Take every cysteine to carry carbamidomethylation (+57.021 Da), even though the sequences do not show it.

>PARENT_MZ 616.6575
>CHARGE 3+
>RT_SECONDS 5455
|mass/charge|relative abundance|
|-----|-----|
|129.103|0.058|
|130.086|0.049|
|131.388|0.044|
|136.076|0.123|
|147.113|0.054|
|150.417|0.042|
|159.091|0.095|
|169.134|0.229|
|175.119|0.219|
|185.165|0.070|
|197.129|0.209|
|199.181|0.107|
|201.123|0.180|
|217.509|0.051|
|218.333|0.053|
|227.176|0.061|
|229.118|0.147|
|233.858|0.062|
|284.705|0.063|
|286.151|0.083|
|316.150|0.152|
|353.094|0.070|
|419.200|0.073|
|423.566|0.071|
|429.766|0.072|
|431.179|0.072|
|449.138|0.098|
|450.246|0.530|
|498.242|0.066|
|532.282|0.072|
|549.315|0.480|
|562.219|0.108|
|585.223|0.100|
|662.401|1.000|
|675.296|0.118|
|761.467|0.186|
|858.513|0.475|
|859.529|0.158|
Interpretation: LDMSDLLSDPVLVFQR
Confidence: 99%
Modifications: none | Elemental formula: C82H134N20O26S | Monoisotopic mass: 1846.9499 Da | Precursor mass error: +0.4 ppm | Matched intensity: 75% | Backbone bonds with an ion: 9 of 15 | Measured neutral mass: 1846.951 Da
Peak assignments: 169.134 (PV-CO internal), 175.119 (y1), 197.129 (PV internal), 199.181 (LL-CO internal), 201.123 (a2), 227.176 (LL internal), 229.118 (b2), 286.151 (y2-NH3), 316.150 (SDL internal), 429.766 (y7 2+), 450.246 (y3), 532.282 (y4-NH3), 549.315 (y4), 562.219 (b5), 662.401 (y5), 675.296 (b6), 761.467 (y6), 858.513 (y7)

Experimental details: Apparently 1 µg total protein injected on a Q Exactive with a 12 cm column at room temperature; acetic acid may have been used in extraction. Protease used: trypsin. Fragmentation method: HCD.